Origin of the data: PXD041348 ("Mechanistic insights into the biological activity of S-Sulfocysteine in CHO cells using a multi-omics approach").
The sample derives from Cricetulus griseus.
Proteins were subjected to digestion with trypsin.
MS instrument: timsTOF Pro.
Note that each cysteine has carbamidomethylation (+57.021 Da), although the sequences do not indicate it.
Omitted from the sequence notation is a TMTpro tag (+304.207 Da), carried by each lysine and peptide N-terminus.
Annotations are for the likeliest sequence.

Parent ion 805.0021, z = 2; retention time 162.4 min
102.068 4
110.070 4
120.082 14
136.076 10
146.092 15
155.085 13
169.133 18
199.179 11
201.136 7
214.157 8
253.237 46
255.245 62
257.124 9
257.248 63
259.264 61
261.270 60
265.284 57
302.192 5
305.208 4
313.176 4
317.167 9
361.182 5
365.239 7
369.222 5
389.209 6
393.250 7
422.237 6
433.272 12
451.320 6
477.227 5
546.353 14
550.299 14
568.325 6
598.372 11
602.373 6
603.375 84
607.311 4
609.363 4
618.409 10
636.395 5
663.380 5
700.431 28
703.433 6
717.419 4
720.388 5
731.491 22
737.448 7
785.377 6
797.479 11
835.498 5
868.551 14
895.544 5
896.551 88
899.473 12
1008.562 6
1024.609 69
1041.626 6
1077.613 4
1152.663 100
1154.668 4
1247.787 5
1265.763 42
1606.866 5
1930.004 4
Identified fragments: b1 (433.272), b2 (546.353), b3 (603.375), b4 (700.431), b5 (797.479), b6 (896.551), b7 (1024.609), b8 (1152.663), b9 (1265.763), a6 (868.551), int. PPVQ (422.237), int. PPVQQ (550.299), int. PPVQQI (663.380)
First choice: QLGPPVQQIILV (high)
Mods: only the fixed ones | Monoisotopic mass: 1607.9935 Da | Matched intensity: 42% | Bond coverage: 9 of 11 | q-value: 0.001 | Neutral mass: 1607.990 Da | Order taken from the database: I10-V12